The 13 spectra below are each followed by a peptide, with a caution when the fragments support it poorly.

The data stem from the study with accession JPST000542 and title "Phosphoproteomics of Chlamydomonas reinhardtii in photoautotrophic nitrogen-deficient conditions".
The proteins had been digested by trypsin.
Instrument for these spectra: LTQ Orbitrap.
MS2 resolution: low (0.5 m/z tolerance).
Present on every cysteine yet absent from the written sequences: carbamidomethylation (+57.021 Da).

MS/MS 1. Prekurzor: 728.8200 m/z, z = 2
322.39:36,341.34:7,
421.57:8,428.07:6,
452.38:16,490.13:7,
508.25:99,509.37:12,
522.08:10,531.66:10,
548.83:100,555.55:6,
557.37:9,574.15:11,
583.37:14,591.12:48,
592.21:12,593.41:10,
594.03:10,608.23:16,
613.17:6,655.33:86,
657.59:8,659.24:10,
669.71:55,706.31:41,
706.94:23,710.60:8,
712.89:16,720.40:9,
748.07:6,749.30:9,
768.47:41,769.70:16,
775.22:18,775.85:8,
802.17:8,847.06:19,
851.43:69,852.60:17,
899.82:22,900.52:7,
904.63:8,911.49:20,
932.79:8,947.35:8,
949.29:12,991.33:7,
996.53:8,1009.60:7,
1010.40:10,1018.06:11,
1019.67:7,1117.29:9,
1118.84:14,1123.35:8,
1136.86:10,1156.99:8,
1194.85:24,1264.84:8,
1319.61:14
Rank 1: FDS[+79.9663]QMLFSVFR (prob. 99%)
Modified residues: phosphorylation on S3 | Theoretical neutral mass: 1455.6258 Da | Cleavages seen: 4 of 10 | Residues the ladder does not order: F1-M5, S8-V9, F10-R11
Assignments: 322.39 (y2); 508.25 (y4); 655.33 (y5); 768.47 (y6); 802.17 (b6); 949.29 (b7); 490.13 (y4-H2O); 1009.60 (y8-H2O); 548.83 (y9-H3PO4^2); 591.12 (b5-H3PO4); 851.43 (b7-H3PO4); 509.37 (y4+i); 592.21 (b5-H3PO4+i); 852.60 (b7-H3PO4+i)

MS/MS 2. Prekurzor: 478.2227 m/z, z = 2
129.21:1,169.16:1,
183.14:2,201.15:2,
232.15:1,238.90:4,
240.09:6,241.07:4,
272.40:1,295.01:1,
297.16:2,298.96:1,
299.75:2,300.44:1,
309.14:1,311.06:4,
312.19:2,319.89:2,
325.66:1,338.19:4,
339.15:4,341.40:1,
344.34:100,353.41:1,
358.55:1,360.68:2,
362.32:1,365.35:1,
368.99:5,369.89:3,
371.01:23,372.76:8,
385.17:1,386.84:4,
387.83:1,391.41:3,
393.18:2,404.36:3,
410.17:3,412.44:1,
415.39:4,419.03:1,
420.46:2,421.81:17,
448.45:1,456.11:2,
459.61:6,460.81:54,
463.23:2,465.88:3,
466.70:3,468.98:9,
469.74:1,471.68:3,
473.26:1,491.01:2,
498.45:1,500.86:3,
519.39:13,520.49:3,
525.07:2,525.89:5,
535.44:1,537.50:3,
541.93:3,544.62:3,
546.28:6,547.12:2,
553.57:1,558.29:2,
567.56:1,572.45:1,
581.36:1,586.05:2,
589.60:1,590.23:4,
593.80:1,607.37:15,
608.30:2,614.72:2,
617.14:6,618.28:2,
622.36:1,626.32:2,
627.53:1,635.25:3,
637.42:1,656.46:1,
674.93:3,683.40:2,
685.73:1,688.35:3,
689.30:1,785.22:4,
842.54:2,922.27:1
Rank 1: IGPAAS[+79.9663]FGR (prob. 99%)
Modified residues: phosphorylation on S6 | Theoretical neutral mass: 954.4324 Da | Cleavages seen: 5 of 8 | Residues the ladder does not order: S6-R9
Assignments: 546.28 (y4); 617.14 (y5); 688.35 (y6); 785.22 (y7); 421.81 (y8^2); 410.17 (b5); 519.39 (y5-H3PO4); 590.23 (y6-H3PO4); 240.09 (a3); 344.34 (y7-H3PO4^2 or y6^2); 468.98 (parent-H2O^2); 520.49 (y5-H3PO4+i); 547.12 (y4+i); 618.28 (y5+i); 689.30 (y6+i)

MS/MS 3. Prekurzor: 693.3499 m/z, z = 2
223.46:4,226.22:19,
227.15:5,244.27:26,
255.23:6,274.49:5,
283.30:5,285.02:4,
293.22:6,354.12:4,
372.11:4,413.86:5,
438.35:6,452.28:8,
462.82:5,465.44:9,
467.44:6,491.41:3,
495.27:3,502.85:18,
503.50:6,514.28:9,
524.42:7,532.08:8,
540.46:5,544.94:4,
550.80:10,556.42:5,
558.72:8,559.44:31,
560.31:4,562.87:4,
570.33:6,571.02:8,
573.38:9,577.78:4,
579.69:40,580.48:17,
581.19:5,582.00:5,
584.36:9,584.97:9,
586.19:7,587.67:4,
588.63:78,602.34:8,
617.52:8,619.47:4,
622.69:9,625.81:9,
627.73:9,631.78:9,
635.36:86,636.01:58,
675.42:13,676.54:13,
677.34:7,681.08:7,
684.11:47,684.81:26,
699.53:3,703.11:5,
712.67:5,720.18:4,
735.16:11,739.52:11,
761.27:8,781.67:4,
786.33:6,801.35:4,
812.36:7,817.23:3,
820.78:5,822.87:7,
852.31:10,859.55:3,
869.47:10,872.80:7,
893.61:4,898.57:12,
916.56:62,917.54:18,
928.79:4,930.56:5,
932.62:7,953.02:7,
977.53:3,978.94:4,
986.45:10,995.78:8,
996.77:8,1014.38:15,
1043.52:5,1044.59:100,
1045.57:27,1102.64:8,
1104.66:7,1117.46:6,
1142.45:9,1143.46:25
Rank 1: S[+79.9663]RPSPVPAAQAPK (prob. 80%); SRPS[+79.9663]PVPAAQAPK (prob. 10%)
Positional isomers that this scan does not fully resolve.
Assignments, taking the likeliest candidate: 244.27 (y2); 514.28 (y5); 532.08 (y11^2); 801.35 (b7); 1142.45 (b11); 1044.59 (b11-H3PO4); 226.22 (b2-H3PO4 or y2-H2O); 684.11 (parent-H2O^2); 1045.57 (b11-H3PO4+i)

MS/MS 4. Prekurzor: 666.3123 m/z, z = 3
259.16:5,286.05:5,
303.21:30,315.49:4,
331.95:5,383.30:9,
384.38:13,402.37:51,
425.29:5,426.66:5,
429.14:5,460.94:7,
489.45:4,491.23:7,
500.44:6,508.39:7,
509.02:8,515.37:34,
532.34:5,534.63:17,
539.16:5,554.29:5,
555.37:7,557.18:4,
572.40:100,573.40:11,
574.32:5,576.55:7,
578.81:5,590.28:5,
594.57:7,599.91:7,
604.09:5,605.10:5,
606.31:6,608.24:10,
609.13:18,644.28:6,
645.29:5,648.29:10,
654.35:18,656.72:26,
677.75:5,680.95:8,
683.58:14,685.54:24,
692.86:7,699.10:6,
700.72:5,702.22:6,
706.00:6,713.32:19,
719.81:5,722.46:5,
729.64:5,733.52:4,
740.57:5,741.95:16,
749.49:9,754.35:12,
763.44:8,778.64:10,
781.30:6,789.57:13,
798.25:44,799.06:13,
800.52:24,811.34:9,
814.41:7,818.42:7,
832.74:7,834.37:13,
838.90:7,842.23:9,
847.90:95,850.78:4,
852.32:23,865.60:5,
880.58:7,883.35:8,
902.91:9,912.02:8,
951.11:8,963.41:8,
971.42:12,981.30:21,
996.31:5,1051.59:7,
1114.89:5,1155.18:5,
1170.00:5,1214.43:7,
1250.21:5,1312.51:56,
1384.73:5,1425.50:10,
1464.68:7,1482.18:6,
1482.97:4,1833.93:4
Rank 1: TGS[+79.9663]VNELAESEDLGLVQR (prob. 70%); T[+79.9663]GSVNELAESEDLGLVQR (prob. 30%)
Positional isomers that this scan does not fully resolve.
Assignments, taking the likeliest candidate: 303.21 (y2); 402.37 (y3); 515.37 (y4); 572.40 (y5); 685.54 (y6); 800.52 (y7); 509.02 (y9^2); 609.13 (y11^2); 425.29 (b4); 539.16 (b5); 781.30 (b7); 852.32 (b8); 981.30 (b9); 491.23 (b9^2); 534.63 (b10^2); 1312.51 (b12); 1425.50 (b13); 713.32 (b13^2); 741.95 (b14^2); 798.25 (b15^2); 847.90 (b16^2); 912.02 (b17^2); 555.37 (y5-NH3); 754.35 (b8-H3PO4); 834.37 (b8-H2O); 963.41 (b9-H2O); 590.28 (b11-H2O^2); 1384.73 (b14-H3PO4); 1464.68 (b14-H2O); 692.86 (b14-H3PO4^2); 749.49 (b15-H3PO4^2); 789.57 (b15-H2O^2); 838.90 (b16-H2O^2); 902.91 (b17-H2O^2); 656.72 (b12^2 or y12-H2O^2)

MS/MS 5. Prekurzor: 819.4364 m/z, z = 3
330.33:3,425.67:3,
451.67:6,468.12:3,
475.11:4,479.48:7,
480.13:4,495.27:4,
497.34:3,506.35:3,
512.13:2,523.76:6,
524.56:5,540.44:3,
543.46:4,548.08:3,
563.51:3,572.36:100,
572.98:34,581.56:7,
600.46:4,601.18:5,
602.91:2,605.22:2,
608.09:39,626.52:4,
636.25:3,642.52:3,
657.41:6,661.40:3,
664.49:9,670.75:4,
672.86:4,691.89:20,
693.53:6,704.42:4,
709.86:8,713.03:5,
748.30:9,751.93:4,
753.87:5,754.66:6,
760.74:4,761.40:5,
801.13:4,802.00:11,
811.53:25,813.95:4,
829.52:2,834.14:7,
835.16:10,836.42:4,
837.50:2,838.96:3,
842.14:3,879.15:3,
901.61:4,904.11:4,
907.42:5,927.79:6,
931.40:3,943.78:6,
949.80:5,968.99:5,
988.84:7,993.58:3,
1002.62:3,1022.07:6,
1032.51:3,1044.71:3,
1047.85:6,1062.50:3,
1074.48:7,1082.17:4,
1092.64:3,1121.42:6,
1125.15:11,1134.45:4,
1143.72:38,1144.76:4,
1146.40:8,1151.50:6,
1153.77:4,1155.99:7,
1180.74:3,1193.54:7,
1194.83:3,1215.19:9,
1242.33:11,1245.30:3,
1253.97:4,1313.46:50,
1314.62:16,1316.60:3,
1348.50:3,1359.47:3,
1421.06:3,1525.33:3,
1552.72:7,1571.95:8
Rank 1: S[+79.9663]LAGAELLPAAPAAPPPAPPAVELR (prob. 90%)
Modified residues: phosphorylation on S1 | Theoretical neutral mass: 2455.2876 Da | Cleavages seen: 5 of 24 | Residues the ladder does not order: S1-A5, E6-L8, P9-A11, P12-A13, P15-R25
Assignments: 1143.72 (y11); 572.36 (y11^2); 691.89 (y14^2); 811.53 (y17^2); 480.13 (b5); 835.16 (b8); 1074.48 (b11); 1242.33 (b13); 1313.46 (b14); 931.40 (y9-H2O); 572.98 (b13-H3PO4^2); 608.09 (y12^2 or b14-H3PO4^2); 1144.76 (y11+i); 1314.62 (b14+i)

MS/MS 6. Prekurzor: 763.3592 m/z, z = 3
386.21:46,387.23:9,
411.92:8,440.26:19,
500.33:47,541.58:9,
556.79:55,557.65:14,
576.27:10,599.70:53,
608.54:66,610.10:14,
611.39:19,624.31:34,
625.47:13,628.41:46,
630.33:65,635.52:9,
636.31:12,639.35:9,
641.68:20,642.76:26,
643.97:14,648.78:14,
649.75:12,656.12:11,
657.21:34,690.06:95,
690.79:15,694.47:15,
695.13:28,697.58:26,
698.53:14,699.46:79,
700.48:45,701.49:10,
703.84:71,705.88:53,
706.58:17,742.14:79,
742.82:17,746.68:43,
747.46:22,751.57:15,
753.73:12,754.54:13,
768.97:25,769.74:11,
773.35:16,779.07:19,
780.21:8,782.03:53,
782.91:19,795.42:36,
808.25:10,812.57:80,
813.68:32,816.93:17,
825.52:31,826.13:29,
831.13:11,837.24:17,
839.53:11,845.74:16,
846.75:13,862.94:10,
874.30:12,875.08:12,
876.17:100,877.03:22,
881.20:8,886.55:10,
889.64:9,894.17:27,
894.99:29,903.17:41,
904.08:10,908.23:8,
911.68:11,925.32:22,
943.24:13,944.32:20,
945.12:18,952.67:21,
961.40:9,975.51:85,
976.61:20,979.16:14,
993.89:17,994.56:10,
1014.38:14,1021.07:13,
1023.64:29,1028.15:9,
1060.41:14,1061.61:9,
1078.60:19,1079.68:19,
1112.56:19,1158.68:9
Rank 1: [+42.0106]-M[+15.9949]LHTIGS[+79.9663]GAAVHYLAQNPGGR (prob. 95%)
Modified residues: acetylation on the N-terminus, oxidation on M1 and phosphorylation on S7 | Theoretical neutral mass: 2287.0569 Da | Cleavages seen: 9 of 20 | Residues the ladder does not order: M1-H3, T4-S7, G8-V11, P18-R21
Assignments: 386.21 (y4); 500.33 (y5); 628.41 (y6); 699.46 (y7); 812.57 (y8); 975.51 (y9); 1112.56 (y10); 556.79 (y10^2); 705.88 (y14^2); 440.26 (b3); 795.42 (b14^2); 831.13 (b15^2); 894.99 (b16^2); 825.52 (y17-H3PO4^2); 876.17 (y18-H3PO4^2); 1078.60 (b11-H3PO4); 608.54 (b12-H3PO4^2); 690.06 (b13-H3PO4^2); 746.68 (b14-H3PO4^2); 782.03 (b15-H3PO4^2); 903.17 (b17-H3PO4^2); 387.23 (y4+i); 700.48 (y7+i); 813.68 (y8+i); 976.61 (y9+i)

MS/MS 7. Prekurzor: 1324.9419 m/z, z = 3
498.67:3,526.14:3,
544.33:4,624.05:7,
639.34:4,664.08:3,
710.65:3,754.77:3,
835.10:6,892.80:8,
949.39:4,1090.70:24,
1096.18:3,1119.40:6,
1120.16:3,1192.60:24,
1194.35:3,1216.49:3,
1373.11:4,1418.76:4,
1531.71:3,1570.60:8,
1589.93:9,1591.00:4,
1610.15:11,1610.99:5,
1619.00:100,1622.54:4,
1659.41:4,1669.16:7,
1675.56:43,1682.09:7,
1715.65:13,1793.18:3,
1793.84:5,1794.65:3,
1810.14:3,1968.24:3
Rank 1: [+42.0106]-S[+79.9663]TDVVLPGDISNLGVGFDPLADSAGADEGNAGEDAVHIR (prob. 45%); [+42.0106]-ST[+79.9663]DVVLPGDISNLGVGFDPLADSAGADEGNAGEDAVHIR (prob. 40%)
Positional isomers that this scan does not fully resolve.
Assignments, taking the likeliest candidate: 710.65 (y6); 835.10 (y17^2); 1090.70 (y22^2); 1192.60 (y24^2); 1570.60 (y32^2); 1619.00 (y33^2); 1675.56 (y34^2); 624.05 (b5); 1119.40 (b10); 1589.93 (b15); 1793.84 (b17); 949.39 (y9-H2O); 526.14 (b5-H3PO4); 639.34 (b6-H3PO4); 1610.15 (y33-H2O^2 or y33-NH3^2); 1591.00 (b15+i)

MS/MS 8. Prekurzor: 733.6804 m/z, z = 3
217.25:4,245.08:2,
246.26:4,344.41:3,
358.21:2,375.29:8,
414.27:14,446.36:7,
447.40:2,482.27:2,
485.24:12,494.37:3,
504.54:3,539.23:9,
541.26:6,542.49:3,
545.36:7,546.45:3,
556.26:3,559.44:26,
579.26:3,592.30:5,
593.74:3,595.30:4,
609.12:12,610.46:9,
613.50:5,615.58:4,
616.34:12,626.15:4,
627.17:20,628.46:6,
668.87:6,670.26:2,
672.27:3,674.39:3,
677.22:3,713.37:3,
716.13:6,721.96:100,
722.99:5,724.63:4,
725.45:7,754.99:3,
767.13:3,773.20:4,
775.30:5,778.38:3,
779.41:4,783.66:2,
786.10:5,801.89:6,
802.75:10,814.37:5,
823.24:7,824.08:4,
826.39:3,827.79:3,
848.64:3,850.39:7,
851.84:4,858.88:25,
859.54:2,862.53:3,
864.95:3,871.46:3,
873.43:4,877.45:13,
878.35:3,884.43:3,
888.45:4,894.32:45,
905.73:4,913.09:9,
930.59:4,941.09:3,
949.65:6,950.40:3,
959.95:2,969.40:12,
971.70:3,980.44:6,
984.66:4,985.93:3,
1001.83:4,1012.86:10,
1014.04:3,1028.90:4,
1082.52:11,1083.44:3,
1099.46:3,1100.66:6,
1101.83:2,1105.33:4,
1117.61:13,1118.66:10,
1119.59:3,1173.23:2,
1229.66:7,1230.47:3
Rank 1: T[+79.9663]GSSALQPFLPASSTEVAEAR (prob. 35%); TGSS[+79.9663]ALQPFLPASSTEVAEAR (prob. 35%); TGS[+79.9663]SALQPFLPASSTEVAEAR (prob. 30%)
Positional isomers that this scan does not fully resolve.
Assignments, taking the likeliest candidate: 246.26 (y2); 375.29 (y3); 446.36 (y4); 545.36 (y5); 674.39 (y6); 862.53 (y8); 1117.61 (y11); 559.44 (y11^2); 858.88 (y16^2); 894.32 (y17^2); 969.40 (b9); 485.24 (b9^2); 1082.52 (b10); 877.45 (b17^2); 913.09 (b18^2); 1012.86 (b20^2); 579.26 (b6-H2O); 871.46 (b9-H3PO4); 984.66 (b10-H3PO4); 447.40 (y4+i); 546.45 (y5+i); 1083.44 (b10+i); 1118.66 (y11+i)

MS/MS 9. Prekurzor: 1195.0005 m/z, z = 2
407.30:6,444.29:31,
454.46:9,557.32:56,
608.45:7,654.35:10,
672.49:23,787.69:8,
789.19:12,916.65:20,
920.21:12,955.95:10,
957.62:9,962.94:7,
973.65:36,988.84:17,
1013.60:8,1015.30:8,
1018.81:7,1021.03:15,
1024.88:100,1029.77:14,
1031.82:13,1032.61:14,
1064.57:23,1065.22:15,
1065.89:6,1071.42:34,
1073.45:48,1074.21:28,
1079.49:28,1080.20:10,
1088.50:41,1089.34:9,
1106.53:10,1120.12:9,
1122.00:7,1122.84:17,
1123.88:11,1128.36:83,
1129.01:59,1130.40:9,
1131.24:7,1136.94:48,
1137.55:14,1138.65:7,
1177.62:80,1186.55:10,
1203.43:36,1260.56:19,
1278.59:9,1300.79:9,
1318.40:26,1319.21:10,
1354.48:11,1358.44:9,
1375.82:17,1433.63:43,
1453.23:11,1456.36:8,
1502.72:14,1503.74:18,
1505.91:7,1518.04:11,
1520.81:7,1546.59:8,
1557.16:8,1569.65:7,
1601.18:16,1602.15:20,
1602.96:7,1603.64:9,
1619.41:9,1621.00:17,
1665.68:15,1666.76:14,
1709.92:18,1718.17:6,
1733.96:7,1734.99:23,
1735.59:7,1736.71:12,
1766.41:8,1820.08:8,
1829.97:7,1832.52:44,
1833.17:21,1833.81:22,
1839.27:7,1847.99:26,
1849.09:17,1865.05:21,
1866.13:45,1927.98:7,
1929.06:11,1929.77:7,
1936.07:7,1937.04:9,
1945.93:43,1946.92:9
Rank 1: DKPLATYS[+79.9663]DDGDDEDDLPLSK (prob. 55%); DKPLAT[+79.9663]YSDDGDDEDDLPLSK (prob. 40%)
Positional isomers that this scan does not fully resolve.
Assignments, taking the likeliest candidate: 444.29 (y4); 557.32 (y5); 672.49 (y6); 1203.43 (y11); 1318.40 (y12); 1433.63 (y13); 1024.88 (y18^2); 1137.55 (y20^2); 454.46 (b4); 789.19 (b7); 1071.42 (b9); 1358.44 (b12); 1832.52 (b16); 1945.93 (b17); 1122.00 (b20^2); 654.35 (y6-H2O); 1502.72 (y14-H3PO4); 1665.68 (y15-H3PO4); 608.45 (b6-H2O); 1260.56 (b12-H3PO4); 1456.36 (b13-NH3); 1073.45 (y19^2 or b20-H3PO4^2); 1088.50 (b10-H3PO4 or y20-H3PO4^2); 1319.21 (y12+i); 1666.76 (y15-H3PO4+i); 1946.92 (b17+i)

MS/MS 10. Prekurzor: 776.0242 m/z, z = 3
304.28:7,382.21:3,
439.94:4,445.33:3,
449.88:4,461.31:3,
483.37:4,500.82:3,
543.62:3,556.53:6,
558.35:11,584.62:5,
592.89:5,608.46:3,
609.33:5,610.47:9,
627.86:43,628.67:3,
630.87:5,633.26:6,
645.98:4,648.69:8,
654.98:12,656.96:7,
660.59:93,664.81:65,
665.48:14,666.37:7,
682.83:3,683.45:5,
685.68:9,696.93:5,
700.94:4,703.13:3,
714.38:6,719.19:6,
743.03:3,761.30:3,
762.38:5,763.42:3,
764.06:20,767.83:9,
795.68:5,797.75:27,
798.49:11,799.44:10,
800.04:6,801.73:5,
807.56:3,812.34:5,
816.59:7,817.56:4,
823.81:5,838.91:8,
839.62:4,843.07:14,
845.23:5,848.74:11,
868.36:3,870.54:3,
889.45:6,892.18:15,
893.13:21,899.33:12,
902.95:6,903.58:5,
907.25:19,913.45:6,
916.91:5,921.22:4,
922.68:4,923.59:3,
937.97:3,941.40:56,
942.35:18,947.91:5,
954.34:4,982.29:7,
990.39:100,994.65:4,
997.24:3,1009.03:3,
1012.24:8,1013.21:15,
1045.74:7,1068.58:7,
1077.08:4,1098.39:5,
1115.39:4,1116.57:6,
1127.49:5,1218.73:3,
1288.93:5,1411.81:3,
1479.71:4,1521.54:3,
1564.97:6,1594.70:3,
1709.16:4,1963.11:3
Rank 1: FAEPVSTPSKS[+79.9663]PEKQEAEER (prob. 95%)
Modified residues: phosphorylation on S11 | Theoretical neutral mass: 2325.0526 Da | Cleavages seen: 11 of 19 | Residues the ladder does not order: F1-E3, P8-S11, E16-E18, E19-R20
Assignments: 304.28 (y2); 633.26 (y5); 761.30 (y6); 889.45 (y7); 1115.39 (y9); 558.35 (y9^2); 1594.70 (y13); 797.75 (y13^2); 848.74 (y14^2); 892.18 (y15^2); 941.40 (y16^2); 990.39 (y17^2); 660.59 (y17^3); 654.98 (b12^2); 1012.24 (b18^2); 592.89 (y10-H3PO4^2); 656.96 (y11-H3PO4^2); 843.07 (y15-H3PO4^2); 714.38 (b7-H2O); 685.68 (b19-H3PO4^3); 627.86 (y17-H3PO4^3 or y16^3)

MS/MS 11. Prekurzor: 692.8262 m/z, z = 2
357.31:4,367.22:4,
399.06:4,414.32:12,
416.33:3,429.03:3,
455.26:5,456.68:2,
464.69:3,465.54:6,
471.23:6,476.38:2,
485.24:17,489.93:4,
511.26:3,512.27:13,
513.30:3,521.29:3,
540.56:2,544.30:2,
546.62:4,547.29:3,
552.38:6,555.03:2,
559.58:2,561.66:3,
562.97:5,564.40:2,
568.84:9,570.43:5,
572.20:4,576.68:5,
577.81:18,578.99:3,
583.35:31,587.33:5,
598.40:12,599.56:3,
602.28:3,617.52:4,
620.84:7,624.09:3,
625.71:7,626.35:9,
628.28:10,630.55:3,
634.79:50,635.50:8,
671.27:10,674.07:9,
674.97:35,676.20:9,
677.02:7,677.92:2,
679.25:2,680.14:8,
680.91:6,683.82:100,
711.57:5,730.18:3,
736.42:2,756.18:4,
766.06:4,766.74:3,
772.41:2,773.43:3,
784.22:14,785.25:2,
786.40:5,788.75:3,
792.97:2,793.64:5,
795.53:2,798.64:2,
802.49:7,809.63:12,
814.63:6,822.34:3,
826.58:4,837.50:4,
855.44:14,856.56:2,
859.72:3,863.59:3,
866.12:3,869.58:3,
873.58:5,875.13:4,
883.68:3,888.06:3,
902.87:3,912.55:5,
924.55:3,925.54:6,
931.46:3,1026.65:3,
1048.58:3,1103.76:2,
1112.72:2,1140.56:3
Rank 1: SGTGTGDILAGS[+79.9663]LR (prob. 99%)
Modified residues: phosphorylation on S12 | Theoretical neutral mass: 1383.6395 Da | Cleavages seen: 5 of 13 | Residues the ladder does not order: S1-G6, S12-R14
Assignments: 455.26 (y3); 512.27 (y4); 583.35 (y5); 809.63 (y7); 924.55 (y8); 802.49 (b9); 873.58 (b10); 357.31 (y3-H3PO4); 414.32 (y4-H3PO4); 485.24 (y5-H3PO4); 598.40 (y6-H3PO4); 711.57 (y7-H3PO4); 826.58 (y8-H3PO4); 883.68 (y9-H3PO4); 671.27 (b8-H2O); 855.44 (b10-H2O); 912.55 (b11-H2O); 1112.72 (b13-H3PO4); 683.82 (parent-H2O^2); 513.30 (y4+i); 599.56 (y6-H3PO4+i); 856.56 (b10-H2O+i)

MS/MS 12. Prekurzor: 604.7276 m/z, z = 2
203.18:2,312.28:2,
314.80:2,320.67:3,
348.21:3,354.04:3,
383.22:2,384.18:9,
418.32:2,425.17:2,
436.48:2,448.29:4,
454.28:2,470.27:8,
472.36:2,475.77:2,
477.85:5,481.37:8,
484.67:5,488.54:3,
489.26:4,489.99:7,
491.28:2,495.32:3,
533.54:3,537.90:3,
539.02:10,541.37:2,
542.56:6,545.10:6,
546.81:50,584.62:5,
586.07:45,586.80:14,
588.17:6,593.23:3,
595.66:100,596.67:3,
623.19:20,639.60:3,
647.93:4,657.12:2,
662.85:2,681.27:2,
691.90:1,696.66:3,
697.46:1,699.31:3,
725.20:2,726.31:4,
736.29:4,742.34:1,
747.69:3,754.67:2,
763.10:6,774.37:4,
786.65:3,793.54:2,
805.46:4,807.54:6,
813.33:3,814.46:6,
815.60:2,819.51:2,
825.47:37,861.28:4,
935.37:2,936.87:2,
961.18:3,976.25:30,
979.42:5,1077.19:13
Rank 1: TTT[+79.9663]PAAS[+79.9663]ADTL (prob. 65%); T[+79.9663]TTPAAS[+79.9663]ADTL (prob. 20%); TT[+79.9663]TPAAS[+79.9663]ADTL (prob. 10%)
Positional isomers that this scan does not fully resolve.
Assignments, taking the likeliest candidate: 348.21 (y3); 586.07 (y5); 657.12 (y6); 825.47 (y8); 203.18 (b2); 384.18 (b3); 623.19 (b6); 861.28 (b8); 976.25 (b9); 1077.19 (b10); 383.22 (b4-H3PO4); 454.28 (b5-H3PO4); 763.10 (b8-H3PO4); 979.42 (b10-H3PO4); 595.66 (parent-H2O^2)

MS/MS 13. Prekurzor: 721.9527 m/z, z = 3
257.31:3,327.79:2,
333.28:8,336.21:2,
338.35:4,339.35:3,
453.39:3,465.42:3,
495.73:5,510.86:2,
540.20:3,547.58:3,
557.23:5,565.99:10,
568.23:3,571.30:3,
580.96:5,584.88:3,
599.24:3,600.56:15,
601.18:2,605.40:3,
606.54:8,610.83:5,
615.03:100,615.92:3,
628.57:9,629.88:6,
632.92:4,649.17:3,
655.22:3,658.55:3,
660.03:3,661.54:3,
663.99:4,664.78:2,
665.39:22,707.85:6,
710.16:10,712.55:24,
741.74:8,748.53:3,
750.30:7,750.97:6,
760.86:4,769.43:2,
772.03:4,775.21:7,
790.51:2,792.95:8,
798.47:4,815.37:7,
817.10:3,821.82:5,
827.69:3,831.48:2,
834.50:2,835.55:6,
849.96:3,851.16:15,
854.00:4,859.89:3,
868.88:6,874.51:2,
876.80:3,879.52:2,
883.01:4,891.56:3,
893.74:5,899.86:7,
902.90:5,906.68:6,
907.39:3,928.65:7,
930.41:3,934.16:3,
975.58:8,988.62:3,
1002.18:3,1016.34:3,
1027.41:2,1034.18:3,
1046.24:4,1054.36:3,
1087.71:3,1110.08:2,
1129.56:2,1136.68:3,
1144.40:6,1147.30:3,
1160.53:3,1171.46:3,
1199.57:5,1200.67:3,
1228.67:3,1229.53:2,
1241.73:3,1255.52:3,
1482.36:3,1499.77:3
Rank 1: GSSAGDNS[+79.9663]SDSVNLQPDDYR (prob. 25%); GSS[+79.9663]AGDNSSDSVNLQPDDYR (prob. 25%); GS[+79.9663]SAGDNSSDSVNLQPDDYR (prob. 25%); GSSAGDNSS[+79.9663]DSVNLQPDDYR (prob. 15%)
Positional isomers that this scan does not fully resolve.
Assignments, taking the likeliest candidate: 338.35 (y2); 453.39 (y3); 568.23 (y4); 665.39 (y5); 333.28 (y5^2); 902.90 (y15^2); 1144.40 (b12); 571.30 (b7-H2O); 1160.53 (b13-H3PO4)